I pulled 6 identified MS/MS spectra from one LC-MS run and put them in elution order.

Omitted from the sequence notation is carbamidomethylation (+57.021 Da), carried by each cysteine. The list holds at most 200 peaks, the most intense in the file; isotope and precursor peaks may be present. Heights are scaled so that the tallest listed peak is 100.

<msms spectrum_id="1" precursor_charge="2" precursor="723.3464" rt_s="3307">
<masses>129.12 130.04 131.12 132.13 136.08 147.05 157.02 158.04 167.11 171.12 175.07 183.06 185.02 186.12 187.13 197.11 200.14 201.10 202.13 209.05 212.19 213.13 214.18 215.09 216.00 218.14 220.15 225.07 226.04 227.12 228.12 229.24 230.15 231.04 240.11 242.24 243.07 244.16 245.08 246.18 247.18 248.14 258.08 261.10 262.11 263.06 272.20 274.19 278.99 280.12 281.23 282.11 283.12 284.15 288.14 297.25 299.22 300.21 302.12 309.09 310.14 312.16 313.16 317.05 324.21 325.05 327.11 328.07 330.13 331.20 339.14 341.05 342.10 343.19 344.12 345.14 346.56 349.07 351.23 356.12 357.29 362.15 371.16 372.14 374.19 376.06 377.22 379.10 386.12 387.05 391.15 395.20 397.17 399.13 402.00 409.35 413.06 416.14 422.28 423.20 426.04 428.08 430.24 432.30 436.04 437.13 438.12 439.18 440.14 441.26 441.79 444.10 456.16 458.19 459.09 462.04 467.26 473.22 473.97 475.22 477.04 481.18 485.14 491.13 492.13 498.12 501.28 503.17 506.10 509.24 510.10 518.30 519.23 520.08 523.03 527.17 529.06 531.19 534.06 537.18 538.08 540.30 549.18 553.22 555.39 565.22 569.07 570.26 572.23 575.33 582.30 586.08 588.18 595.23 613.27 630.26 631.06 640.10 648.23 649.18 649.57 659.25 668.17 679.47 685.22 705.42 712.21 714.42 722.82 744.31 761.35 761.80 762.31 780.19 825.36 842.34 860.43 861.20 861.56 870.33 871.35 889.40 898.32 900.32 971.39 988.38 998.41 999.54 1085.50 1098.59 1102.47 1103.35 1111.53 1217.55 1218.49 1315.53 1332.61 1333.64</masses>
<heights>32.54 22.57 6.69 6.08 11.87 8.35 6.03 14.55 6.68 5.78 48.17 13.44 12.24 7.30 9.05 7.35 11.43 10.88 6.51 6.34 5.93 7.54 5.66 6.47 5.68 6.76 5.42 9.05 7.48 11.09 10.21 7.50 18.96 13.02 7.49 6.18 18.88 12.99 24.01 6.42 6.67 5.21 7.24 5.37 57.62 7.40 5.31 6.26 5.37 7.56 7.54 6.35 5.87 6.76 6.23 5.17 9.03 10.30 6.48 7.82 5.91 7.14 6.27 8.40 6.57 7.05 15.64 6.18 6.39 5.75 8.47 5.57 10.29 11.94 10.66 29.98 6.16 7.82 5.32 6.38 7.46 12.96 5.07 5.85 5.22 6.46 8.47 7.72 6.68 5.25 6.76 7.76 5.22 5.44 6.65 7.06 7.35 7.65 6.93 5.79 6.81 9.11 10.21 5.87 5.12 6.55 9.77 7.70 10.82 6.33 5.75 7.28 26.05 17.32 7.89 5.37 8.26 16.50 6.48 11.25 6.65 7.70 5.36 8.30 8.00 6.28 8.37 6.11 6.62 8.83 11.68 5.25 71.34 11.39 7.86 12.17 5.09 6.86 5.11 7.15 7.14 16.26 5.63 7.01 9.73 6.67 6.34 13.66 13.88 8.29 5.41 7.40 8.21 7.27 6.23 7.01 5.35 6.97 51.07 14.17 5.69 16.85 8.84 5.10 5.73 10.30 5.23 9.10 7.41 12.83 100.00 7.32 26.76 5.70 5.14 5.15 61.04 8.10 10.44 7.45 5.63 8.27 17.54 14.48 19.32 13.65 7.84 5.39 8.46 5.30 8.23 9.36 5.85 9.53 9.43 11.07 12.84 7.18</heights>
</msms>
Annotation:
ion	m/z
y1 +R	175.07
y2 +S	262.11
y3 +E	391.15
y5 +GA	519.23
y6 +E	648.23
y7 +I	761.35
y8 +V	860.43
y9 +Q	988.38
y10 +N	1102.47
y11 +D	1217.55
y12 +N(deam)	1332.61
b3 +IN(deam)D	344.12
b4 +N	458.19
b6 +QV	685.22
y1-NH3	158.04
y2-NH3	245.08
y3-NH3	374.19
y6-H2O	630.26
y7-NH3	744.31
y10-NH3	1085.50
y12-NH3	1315.53
b3-NH3	327.11
b4-H2O	440.14
a4	430.24
precursor-H2O 2+	714.42
y5 13C	520.08
y6 13C	649.18
y12 13C	1333.64
Candidates, best first: {"IN(deam)DNQVIEGAESR": "good, 90%", "INDN(deam)QVIEGAESR": "speculative, 5%"}
The fragments leave the site open.
Source protein: 2,3,4,5-tetrahydropyridine-2,6-dicarboxylate N-succinyltransferase (dapD, Q8X8Y7)
Location: 69-81
Observed mass: 1444.678 Da
Order taken from the database: G9-A10

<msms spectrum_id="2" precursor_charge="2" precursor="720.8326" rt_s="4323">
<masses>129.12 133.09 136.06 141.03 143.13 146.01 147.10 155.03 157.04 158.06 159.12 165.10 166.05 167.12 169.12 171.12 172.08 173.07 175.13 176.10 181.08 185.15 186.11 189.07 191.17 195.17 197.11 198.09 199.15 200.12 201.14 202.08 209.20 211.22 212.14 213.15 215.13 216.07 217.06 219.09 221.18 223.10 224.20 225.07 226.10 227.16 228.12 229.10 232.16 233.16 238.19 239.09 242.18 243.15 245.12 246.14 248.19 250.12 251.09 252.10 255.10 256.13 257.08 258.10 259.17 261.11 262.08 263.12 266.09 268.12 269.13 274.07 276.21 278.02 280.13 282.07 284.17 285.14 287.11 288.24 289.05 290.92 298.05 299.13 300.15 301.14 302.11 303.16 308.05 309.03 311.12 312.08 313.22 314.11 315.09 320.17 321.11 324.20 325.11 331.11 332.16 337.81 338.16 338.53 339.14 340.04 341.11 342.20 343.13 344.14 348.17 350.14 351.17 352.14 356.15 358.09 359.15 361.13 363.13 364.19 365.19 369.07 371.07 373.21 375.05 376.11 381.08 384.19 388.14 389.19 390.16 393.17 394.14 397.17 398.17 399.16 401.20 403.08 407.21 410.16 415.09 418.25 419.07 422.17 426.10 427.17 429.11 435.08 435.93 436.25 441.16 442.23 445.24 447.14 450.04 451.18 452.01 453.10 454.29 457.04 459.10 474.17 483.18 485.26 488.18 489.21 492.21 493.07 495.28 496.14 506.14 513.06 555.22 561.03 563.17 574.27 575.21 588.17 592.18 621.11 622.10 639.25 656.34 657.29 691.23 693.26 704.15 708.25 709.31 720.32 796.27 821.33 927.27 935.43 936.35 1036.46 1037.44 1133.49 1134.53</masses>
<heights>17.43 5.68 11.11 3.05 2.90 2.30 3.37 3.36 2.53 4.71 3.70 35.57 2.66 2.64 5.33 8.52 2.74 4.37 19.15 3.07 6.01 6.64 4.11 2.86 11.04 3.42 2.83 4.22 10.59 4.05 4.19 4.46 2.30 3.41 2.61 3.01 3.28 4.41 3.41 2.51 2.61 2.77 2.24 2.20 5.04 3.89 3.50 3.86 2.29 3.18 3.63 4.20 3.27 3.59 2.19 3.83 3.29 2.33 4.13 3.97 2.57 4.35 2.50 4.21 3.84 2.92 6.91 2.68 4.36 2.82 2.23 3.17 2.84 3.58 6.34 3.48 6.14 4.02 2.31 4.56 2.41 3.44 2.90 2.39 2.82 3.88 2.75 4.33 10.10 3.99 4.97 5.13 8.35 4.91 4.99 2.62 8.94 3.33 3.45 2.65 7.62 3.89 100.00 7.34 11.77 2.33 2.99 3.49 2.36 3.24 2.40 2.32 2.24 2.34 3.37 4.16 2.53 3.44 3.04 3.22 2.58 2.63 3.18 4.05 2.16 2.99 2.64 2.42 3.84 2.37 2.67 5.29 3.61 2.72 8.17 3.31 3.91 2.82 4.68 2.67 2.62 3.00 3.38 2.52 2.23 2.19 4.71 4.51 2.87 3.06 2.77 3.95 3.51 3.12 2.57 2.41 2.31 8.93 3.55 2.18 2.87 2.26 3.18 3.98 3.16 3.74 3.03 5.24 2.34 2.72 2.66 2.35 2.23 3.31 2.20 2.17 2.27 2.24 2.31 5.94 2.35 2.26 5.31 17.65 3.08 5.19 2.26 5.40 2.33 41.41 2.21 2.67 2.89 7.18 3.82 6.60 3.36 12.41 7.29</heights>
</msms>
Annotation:
ion	m/z
y1 +R	175.13
y2 +Y	338.16
y3 +N(deam)	453.10
y6 +SPA	708.25
y9 +GGI	935.43
y10 +T	1036.46
y11 +P	1133.49
b2 +FC	308.05
b5 +PTG	563.17
y2-NH3	321.11
b4-H2O	488.18
Y immonium	136.06
y3 13C	454.29
y6 13C	709.31
y9 13C	936.35
y10 13C	1037.44
y11 13C	1134.53
Candidates, best first: {"FCPTGGISPAN(deam)YR": "firm, 99%"}
Source protein: KHG/KDPG aldolase (eda, P0A957)
Location: 158-170
Observed mass: 1439.651 Da
Order taken from the database: F1-C2, G6-I7, S8-A10

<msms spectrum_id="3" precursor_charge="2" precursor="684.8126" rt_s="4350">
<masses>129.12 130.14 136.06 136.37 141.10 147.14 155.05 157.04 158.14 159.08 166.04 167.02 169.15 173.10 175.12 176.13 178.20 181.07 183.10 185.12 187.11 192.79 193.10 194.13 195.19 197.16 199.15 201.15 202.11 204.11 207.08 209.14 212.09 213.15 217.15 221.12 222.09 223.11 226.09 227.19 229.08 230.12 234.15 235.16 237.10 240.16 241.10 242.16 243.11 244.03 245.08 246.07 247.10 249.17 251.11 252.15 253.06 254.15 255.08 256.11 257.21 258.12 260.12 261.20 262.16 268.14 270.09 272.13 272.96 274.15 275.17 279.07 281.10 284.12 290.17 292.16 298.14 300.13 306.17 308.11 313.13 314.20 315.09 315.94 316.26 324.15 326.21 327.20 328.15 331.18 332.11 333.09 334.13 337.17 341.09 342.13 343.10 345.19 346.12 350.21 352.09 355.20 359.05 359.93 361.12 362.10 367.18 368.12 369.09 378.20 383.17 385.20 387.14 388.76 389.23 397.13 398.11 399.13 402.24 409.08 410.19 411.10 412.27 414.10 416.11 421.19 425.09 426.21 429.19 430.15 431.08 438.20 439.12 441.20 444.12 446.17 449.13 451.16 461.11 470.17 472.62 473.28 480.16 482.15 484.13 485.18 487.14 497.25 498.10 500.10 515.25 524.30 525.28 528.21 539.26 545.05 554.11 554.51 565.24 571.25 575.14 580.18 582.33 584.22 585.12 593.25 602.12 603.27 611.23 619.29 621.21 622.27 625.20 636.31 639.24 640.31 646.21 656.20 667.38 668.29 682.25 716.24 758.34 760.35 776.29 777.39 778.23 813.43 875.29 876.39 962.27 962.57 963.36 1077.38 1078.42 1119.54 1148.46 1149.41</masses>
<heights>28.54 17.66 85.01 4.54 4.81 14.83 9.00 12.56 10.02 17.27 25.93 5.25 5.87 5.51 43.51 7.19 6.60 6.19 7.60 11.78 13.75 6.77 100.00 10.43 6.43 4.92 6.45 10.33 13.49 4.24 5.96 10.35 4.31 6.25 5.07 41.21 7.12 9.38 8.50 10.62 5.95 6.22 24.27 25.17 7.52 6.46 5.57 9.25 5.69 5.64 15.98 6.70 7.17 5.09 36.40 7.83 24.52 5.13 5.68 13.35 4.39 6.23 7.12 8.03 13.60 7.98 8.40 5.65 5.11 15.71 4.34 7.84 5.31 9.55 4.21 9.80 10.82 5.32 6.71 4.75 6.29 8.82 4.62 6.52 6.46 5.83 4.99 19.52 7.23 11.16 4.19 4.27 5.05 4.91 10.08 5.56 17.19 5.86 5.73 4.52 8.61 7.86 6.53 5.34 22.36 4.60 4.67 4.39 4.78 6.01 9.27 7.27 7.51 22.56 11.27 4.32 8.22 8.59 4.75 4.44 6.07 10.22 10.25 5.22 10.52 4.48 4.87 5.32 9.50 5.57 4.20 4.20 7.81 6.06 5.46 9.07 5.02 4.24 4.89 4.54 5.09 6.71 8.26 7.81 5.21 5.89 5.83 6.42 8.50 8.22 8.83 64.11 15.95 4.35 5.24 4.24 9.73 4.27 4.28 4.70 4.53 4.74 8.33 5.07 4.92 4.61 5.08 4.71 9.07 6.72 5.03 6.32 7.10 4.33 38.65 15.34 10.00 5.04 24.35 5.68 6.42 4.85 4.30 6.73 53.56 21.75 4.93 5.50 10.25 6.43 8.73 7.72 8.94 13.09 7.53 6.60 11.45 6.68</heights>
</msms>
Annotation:
ion	m/z
y1 +R	175.12
y2 +S	262.16
y3 +V	361.12
y4 +Y	524.30
y5 +D	639.24
y6 +H	776.29
y6 2+	388.76
y7 +V	875.29
y9 +DS	1077.38
y10 +A	1148.46
b2 +GY	221.12
b3 +A	292.16
b6 +DSV	593.25
y1-H2O	157.04
y2-NH3	245.08
y5-NH3	622.27
y6-H2O	758.34
b3-H2O	274.15
a2	193.10
Y immonium	136.06
y3 13C	362.10
y4 13C	525.28
y5 13C	640.31
y6 13C	777.39
y7 13C	876.39
y9 13C	1078.42
y10 13C	1149.41
Candidates, best first: {"GYADSVHDYVSR": "firm, 99%"}
Source protein: Bacterioferritin (bfr, P0ABD3)
Location: 106-117
Observed mass: 1367.611 Da
Order taken from the database: G1-Y2, D4-S5

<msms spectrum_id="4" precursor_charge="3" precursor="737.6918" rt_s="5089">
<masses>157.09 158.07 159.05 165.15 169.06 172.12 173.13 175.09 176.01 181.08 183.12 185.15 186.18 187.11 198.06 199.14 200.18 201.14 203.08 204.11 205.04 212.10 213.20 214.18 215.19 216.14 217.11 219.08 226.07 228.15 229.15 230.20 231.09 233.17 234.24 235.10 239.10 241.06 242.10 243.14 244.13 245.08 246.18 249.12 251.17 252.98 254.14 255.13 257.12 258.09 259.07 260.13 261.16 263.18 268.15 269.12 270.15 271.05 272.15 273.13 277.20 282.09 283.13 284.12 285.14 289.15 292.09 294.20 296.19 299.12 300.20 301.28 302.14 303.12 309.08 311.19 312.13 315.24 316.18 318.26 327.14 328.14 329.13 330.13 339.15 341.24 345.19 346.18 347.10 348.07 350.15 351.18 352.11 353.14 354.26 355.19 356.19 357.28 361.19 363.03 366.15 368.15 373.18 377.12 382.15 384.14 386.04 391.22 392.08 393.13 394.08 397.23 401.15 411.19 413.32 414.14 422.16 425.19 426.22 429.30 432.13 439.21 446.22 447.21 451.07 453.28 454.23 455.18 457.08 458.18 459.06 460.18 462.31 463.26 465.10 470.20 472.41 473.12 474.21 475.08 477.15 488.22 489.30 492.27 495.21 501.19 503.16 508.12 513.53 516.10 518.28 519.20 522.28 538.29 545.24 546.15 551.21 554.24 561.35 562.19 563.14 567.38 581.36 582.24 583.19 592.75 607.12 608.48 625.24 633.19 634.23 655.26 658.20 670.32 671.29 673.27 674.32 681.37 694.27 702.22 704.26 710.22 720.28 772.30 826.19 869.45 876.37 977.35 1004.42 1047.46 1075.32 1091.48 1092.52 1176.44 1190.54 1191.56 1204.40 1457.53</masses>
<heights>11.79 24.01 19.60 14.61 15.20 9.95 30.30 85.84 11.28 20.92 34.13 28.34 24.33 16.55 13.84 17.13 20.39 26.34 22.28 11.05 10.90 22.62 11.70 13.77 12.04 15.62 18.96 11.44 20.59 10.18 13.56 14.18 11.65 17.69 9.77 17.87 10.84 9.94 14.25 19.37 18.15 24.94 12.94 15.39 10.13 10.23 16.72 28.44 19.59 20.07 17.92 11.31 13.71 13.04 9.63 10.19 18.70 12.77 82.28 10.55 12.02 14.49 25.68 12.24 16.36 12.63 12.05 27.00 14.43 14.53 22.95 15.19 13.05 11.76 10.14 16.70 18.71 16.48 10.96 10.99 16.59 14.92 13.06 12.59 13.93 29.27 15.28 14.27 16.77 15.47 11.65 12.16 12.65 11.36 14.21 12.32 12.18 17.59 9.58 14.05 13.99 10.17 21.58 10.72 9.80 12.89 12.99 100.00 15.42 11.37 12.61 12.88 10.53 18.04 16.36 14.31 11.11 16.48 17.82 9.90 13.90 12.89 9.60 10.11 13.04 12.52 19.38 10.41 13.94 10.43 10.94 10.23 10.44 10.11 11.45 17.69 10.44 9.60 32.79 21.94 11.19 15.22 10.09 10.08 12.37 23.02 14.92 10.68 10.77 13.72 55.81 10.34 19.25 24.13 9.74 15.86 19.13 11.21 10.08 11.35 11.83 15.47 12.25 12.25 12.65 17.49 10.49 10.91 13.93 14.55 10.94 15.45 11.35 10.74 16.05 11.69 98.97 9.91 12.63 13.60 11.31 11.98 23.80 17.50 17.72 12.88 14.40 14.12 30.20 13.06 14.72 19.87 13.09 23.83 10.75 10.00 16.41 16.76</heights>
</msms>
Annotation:
ion	m/z
y1 +R	175.09
y5	518.28
y6 +N(deam)	633.19
y8 +GW	876.37
y9 +T	977.35
y10 +N	1091.48
y11 +V	1190.54
b3 +M(ox)QA	347.10
b7	674.32
b6 or y10 2+	546.15
y5 13C	519.20
y10 13C	1092.52
y11 13C	1191.56
Candidates, best first: {"M(ox)QAAGAQAYLVNTGWN(deam)GTGKR": "firm, 98%"}
Source protein: Phosphoenolpyruvate carboxykinase (ATP) (pckA, Q8X733)
Location: 429-449
Observed mass: 2210.054 Da
Order taken from the database: M1-A3, A4-Q7, A8-L10, G14-W15, G17-K20

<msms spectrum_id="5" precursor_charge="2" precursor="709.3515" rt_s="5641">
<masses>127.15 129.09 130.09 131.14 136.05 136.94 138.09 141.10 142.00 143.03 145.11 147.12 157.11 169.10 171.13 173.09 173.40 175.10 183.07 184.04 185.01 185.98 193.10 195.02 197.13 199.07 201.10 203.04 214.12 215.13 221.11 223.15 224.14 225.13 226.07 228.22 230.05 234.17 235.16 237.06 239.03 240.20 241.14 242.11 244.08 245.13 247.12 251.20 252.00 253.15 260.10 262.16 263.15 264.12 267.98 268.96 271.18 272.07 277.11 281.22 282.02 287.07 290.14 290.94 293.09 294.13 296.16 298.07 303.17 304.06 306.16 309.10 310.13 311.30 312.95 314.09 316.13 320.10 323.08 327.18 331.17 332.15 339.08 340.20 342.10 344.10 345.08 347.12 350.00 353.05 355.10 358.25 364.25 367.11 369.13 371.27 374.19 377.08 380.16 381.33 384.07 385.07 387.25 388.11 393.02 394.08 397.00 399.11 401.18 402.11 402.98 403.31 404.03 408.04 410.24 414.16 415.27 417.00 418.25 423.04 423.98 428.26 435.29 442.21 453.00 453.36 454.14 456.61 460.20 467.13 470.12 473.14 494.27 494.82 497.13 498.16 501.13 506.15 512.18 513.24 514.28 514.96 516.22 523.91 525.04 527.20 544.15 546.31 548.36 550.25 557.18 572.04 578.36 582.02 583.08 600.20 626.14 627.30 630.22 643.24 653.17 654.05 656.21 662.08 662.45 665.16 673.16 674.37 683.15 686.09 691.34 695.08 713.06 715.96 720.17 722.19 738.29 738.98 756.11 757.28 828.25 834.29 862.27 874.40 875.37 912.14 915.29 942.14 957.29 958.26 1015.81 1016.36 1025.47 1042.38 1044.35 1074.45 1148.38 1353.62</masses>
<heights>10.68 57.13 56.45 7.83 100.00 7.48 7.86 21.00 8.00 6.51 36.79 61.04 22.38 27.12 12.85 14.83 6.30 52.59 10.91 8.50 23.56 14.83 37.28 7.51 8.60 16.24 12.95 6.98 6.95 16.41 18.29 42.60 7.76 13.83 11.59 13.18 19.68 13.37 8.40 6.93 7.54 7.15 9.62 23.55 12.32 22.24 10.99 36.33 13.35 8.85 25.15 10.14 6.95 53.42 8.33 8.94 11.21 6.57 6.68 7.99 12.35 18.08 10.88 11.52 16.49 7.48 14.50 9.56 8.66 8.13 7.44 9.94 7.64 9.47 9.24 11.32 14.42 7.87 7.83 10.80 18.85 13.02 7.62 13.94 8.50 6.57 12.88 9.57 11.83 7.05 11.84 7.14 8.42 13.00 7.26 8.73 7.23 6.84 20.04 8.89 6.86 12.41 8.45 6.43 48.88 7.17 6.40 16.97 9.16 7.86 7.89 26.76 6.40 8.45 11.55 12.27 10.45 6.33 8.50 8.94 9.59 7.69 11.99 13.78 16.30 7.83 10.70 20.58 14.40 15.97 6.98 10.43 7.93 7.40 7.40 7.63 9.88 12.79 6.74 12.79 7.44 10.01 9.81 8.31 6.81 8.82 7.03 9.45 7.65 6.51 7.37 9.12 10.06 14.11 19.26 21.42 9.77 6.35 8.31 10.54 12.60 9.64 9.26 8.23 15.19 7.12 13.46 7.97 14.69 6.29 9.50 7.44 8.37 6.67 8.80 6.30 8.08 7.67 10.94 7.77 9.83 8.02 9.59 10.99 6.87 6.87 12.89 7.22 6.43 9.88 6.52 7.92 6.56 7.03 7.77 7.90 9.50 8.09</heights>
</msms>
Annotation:
ion	m/z
y1 +K	147.12
y2 +L	260.10
y3 +A	331.17
y4 +E	460.20
y6 +SD	662.45
y9 +IHI	1025.47
b2 +(carb)-GY	264.12
b3 +E	393.02
b4 +I	506.15
b5 +H	643.24
b8 +ISD	958.26
y1-H2O	129.09
y2-H2O	242.11
y5-H2O	557.18
b6-H2O	738.29
Y immonium	136.05
b3 13C	394.08
Candidates, best first: {"(carb)-GYEIHISDEALK": "good, 90%"}
Source protein: Chaperone protein ClpB (clpB, P63285)
Location: 790-801
Observed mass: 1416.688 Da
Order taken from the database: G1-Y2, S7-D8

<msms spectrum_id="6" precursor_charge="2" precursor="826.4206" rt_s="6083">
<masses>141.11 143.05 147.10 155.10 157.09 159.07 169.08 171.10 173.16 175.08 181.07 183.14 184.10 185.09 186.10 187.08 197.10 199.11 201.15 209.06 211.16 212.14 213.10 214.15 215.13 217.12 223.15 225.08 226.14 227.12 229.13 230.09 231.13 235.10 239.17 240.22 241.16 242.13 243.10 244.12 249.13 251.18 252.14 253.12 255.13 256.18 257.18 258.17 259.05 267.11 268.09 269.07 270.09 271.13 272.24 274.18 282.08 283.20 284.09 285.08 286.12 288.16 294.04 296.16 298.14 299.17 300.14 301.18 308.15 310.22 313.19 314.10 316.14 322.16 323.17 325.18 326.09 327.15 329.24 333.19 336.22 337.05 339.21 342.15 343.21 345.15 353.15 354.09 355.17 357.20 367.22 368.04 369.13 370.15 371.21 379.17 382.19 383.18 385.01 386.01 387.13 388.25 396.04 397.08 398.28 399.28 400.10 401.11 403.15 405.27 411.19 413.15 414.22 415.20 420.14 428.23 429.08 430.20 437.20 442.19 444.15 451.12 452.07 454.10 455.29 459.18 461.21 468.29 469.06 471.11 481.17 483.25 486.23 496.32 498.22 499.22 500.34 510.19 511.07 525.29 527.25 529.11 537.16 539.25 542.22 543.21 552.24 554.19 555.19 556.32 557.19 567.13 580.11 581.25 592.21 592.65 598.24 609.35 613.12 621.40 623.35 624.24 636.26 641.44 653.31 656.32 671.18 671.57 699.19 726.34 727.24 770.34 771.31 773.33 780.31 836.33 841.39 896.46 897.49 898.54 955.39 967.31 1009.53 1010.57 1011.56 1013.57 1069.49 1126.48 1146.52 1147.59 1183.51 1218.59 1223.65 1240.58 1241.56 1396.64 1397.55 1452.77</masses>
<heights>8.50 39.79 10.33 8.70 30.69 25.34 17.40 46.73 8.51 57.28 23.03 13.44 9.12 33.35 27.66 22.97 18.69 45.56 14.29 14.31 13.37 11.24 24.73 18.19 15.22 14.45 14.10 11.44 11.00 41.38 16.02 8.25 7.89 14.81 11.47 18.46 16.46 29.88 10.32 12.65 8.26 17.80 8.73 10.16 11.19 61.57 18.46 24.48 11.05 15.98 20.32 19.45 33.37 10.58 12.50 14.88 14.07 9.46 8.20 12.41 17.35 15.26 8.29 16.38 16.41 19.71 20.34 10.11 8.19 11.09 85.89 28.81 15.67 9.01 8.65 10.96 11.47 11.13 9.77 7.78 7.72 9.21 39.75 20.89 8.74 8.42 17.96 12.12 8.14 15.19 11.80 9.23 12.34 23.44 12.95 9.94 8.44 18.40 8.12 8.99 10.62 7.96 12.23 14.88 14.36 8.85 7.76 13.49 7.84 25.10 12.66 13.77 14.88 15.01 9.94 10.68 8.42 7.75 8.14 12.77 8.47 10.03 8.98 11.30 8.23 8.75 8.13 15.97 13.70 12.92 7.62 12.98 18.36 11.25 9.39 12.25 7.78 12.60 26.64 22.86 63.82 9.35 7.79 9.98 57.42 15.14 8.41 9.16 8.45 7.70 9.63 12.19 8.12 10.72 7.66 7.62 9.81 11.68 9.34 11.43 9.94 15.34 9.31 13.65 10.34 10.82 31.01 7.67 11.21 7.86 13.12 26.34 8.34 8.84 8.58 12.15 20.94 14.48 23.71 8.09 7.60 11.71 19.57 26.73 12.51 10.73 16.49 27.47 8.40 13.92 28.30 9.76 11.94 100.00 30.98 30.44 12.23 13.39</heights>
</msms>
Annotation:
ion	m/z
y1 +R	175.08
y2 +V	274.18
y3 +M	405.27
y4 +H	542.22
y5 +E	671.18
y6 +V	770.34
y7 +A	841.39
y8 +N	955.39
y10 +GG	1069.49
y11 +G	1126.48
y12 +G	1183.51
y12 2+	592.21
y13 +G	1240.58
y15 +GV	1396.64
b1 +(carb)-V	143.05
b3 +IG	313.19
y1-H2O	157.09
y5-H2O	653.31
a3	285.08
b2 or y2-H2O	256.18
y4 13C	543.21
y6 13C	771.31
y13 13C	1241.56
y15 13C	1397.55
Candidates, best first: {"(carb)-VIGVGGGGGNAVEHMVR": "good, 90%"}
Source protein: Cell division protein FtsZ (ftsZ, P0A9A8)
Location: 15-31
Observed mass: 1650.827 Da
Order taken from the database: none

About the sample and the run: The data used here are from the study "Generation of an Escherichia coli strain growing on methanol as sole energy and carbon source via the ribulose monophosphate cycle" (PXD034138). Taxonomy: Escherichia coli. The study compares the proteome of an ancestral methanol-dependent Escherichia coli strain (BW25113 ΔfrmA ΔtpiA expressing mdh, hps and phi) grown on methanol plus pyruvate with that of an evolved synthetic methylotroph grown on methanol alone. Five biological replicate cultures per strain were harvested at mid-exponential phase and analysed by label-free proteomics. Sample conditions: material: cells. enzyme=trypsin. MS instrument: Orbitrap Fusion Lumos. Fragment m/z values are accurate only to about 0.5.